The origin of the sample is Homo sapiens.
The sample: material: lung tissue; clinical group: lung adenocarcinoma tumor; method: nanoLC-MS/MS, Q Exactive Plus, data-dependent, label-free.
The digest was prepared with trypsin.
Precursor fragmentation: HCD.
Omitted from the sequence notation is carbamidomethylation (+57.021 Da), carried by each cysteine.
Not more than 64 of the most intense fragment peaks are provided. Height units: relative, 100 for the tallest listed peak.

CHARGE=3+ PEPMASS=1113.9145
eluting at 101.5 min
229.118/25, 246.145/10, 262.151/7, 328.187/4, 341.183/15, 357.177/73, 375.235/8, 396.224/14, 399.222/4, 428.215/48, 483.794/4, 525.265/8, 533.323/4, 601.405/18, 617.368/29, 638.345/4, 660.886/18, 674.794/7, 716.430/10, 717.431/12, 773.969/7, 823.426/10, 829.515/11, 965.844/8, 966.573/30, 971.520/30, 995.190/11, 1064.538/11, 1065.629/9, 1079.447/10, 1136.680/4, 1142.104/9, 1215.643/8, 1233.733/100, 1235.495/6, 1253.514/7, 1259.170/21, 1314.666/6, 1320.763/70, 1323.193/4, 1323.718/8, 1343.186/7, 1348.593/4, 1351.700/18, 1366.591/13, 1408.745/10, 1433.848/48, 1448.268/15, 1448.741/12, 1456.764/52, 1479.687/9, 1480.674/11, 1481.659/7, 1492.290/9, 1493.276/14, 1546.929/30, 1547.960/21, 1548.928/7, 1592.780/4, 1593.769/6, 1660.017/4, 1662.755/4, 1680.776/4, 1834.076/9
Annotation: y3 (375.235); y5 (601.405); y6 (716.430); y7 (829.515); y8 (966.573); y8^2 (483.794); y9^2 (533.323); y10 (1136.680); y11 (1233.733); y11^2 (617.368); y12 (1320.763); y12^2 (660.886); y13 (1433.848); y13^2 (717.431); y14 (1546.929); y14^2 (773.969); y15 (1660.017); y17 (1834.076); y21^2 (1142.104); y22^2 (1215.643); y23^2 (1259.170); y24^2 (1323.193); y25^2 (1351.700); y27^2 (1456.764); y28^2 (1492.290); y28^3 (995.190); b2 (229.118); b3 (357.177); b4 (428.215); b5 (525.265); b6 (638.345); b8 (823.426); y24-NH3^2 (1314.666); y25-NH3^2 (1343.186); y27-NH3^2 (1448.268); int. PLGQ (396.224)
Candidate peptides:
* DLQAPLGQSFSCSN(+0.98)SSIILSPAVHLDLLSLR - 99%
Modifications: deamidation on N14; Mass error: +1.1 ppm; Backbone bonds with an ion: 22 of 30; Taxon: Homo sapiens; Measured neutral mass: 3338.722 Da; Residues whose order the peaks leave open: D1-L2, S11-N14, S29-R31